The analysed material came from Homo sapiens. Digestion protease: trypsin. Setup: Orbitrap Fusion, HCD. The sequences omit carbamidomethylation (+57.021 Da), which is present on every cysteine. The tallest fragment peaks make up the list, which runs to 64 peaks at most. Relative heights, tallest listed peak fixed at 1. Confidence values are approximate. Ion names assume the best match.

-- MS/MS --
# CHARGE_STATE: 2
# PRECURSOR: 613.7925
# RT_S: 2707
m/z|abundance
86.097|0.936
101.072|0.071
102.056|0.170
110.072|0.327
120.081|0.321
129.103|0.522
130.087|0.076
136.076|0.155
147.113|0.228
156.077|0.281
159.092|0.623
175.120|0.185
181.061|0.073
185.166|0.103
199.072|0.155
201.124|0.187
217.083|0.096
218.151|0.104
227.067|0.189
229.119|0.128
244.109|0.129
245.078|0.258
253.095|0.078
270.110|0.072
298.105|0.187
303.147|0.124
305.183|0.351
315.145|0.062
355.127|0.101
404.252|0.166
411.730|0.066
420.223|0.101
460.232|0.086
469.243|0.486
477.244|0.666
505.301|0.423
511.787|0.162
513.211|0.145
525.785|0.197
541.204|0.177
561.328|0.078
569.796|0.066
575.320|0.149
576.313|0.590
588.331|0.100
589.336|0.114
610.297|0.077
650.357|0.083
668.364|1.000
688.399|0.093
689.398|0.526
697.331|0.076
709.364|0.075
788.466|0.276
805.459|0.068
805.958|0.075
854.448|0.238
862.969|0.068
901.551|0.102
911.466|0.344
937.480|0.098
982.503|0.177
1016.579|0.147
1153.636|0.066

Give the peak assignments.
147.113 [y1] | 218.151 [y2] | 305.183 [y3] | 404.252 [y4] | 505.301 [y5] | 668.364 [y6] | 854.448 [y7] | 911.466 [y8] | 982.503 [y9] | 245.078 [b2] | 129.103 [y1-H2O] | 130.087 [y1-NH3] | 201.124 [y2-NH3] | 650.357 [y6-H2O] | 227.067 [b2-H2O] | 298.105 [b3-H2O] | 355.127 [b4-H2O] | 541.204 [b5-H2O] | 102.056 [a1] | 217.083 [a2] | 315.145 [int(AGW)] | 136.076 [imm. Y] | 159.092 [imm. W]

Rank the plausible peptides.
EDAGWYTVSAK (very strong)
Probably mixed in: LDKSQIHDIVLVGGSTR (3+), giving 175.120 [y1] | 229.119 [b2] | 420.223 [y4] | 477.244 [y5] | 576.313 [y6] | 689.398 [y7] | 788.466 [y8] | 901.551 [y9] | 937.480 [b8] | 1016.579 [y10] | 1153.636 [y11]